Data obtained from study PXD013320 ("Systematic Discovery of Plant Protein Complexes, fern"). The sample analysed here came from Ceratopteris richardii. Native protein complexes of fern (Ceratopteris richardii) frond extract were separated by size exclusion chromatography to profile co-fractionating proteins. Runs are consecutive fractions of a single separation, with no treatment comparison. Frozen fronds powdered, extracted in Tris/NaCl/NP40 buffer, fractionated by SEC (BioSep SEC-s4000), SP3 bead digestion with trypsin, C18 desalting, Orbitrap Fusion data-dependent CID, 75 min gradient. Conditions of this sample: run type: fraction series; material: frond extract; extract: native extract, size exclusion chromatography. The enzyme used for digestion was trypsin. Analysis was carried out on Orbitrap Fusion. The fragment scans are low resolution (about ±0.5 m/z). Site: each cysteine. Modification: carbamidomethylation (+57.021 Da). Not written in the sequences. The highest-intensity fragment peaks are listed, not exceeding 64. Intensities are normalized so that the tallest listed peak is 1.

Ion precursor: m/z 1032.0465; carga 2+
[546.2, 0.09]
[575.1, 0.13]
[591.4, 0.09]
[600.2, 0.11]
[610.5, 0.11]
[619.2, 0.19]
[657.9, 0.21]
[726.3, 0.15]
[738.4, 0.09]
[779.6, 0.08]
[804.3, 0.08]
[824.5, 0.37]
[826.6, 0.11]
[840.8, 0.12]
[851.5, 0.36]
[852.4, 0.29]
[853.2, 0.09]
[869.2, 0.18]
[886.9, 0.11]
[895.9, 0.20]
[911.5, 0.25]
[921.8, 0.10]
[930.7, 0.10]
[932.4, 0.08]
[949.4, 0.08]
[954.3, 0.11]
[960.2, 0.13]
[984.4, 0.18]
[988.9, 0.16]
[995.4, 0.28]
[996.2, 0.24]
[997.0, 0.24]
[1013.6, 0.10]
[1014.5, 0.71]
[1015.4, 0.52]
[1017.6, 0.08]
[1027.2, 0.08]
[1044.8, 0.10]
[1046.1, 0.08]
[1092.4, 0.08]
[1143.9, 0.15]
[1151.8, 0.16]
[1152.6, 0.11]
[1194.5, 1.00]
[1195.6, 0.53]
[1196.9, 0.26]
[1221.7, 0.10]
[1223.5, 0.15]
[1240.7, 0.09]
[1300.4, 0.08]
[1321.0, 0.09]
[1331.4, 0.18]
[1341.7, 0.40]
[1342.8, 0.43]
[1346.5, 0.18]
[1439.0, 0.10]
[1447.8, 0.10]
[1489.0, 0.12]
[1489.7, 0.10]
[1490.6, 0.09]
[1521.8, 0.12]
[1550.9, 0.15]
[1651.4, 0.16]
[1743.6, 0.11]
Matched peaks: 824.5 y8 | 911.5 y9 | 1194.5 y12 | 1341.7 y13 | 851.5 b7-H2O | 949.4 b8-NH3 | 1221.7 b11-H2O | 1195.6 y12 isotope
Match: LFVNTFFPADSPGAPELIK
Conf.: 90%
Modifications: none
Theoretical neutral mass: 2062.0775 Da
Mass error: +0.4 ppm
Source protein: Lipoxygenase (KP509_04G084600, A0A8T2V200)
Organism: Ceratopteris richardii
Measured neutral mass: 2062.078 Da
Order not shown by the fragments: L1-F6, P8-D10, P12-K19